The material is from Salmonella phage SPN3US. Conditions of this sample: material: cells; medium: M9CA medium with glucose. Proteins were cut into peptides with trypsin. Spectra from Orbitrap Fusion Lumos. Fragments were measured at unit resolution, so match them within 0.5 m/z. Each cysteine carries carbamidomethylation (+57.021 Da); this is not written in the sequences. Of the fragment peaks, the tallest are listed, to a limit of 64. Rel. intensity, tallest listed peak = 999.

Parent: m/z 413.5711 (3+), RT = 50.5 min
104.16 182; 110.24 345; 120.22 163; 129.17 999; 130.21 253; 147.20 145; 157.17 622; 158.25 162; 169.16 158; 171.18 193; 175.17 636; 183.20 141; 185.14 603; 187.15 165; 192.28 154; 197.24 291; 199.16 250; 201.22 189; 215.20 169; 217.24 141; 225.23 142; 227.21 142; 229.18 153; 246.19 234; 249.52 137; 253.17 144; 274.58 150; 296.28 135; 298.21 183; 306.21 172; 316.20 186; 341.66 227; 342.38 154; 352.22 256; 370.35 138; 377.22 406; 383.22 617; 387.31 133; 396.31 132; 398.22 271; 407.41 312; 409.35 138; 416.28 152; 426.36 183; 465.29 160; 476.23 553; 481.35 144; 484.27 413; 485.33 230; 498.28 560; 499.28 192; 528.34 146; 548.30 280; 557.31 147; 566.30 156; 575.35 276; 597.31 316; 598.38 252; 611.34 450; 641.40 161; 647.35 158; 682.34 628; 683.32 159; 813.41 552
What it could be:
* KLALMALDHAR: 99%
Modified residues: none
Monoisotopic mass: 1237.6965 Da
Mass error: -4.1 ppm
Share of listed intensity explained: 37%
Bond coverage: 7 of 10
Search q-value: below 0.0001
Residues the ladder does not order: K1-L4
Assigned peaks:
175.17 → y1
246.19 → y2
383.22 → y3
192.28 → y3^2
498.28 → y4
611.34 → y5
682.34 → y6
341.66 → y6^2
813.41 → y7
407.41 → y7^2
426.36 → b4
557.31 → b5
229.18 → y2-17
157.17 → y1-18 or b3^2
104.16 → immonium M
110.24 → immonium H
683.32 → y6 M+1